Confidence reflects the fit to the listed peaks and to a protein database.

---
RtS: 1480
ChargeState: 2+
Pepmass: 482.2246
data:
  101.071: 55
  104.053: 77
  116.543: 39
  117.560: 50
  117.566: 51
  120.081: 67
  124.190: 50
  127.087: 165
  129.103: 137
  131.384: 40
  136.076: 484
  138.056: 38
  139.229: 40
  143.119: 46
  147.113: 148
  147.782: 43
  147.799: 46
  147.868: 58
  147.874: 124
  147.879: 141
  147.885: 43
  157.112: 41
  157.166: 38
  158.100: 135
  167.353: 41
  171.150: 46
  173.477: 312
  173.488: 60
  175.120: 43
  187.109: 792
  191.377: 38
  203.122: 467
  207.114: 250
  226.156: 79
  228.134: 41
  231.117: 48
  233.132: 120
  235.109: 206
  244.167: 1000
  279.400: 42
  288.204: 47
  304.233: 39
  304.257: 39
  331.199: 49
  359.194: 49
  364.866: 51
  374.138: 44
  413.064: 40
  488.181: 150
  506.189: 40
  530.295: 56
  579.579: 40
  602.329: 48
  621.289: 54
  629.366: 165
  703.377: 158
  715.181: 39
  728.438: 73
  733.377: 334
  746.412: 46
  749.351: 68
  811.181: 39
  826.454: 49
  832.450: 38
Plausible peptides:
- DVQDFDPK (near certain, 98%)
Modifications: none
Chemical formula: C42H62N10O16
Error: +0.1 ppm
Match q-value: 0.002
Taxon: Nitratidesulfovibrio vulgaris
Measured neutral mass: 962.435 Da
Interpreted peaks: 147.113 [y1+], 244.167 [y2+], 359.194 [y3+], 621.289 [y5+], 749.351 [y6+], 129.103 [y1-H2O+], 226.156 [y2-H2O+], 187.109 [a2+], 506.189 [QDFD internal], 101.071 [Imm-Q], 120.081 [Imm-F]

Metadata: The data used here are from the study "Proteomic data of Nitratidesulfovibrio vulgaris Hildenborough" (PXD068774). The material is from Nitratidesulfovibrio vulgaris str. Hildenborough. Sample conditions: strain: Hildenborough DSM 644; material: whole cell pellet; treatment: no sulfamethoxazole; dose: 0 µM; medium: hydrogen, acetate, sulfate; time: day 31, late stationary phase; extract: tryptic digest of crude extract. Digestion was done with trypsin. How were the spectra acquired? On Orbitrap Fusion, using HCD.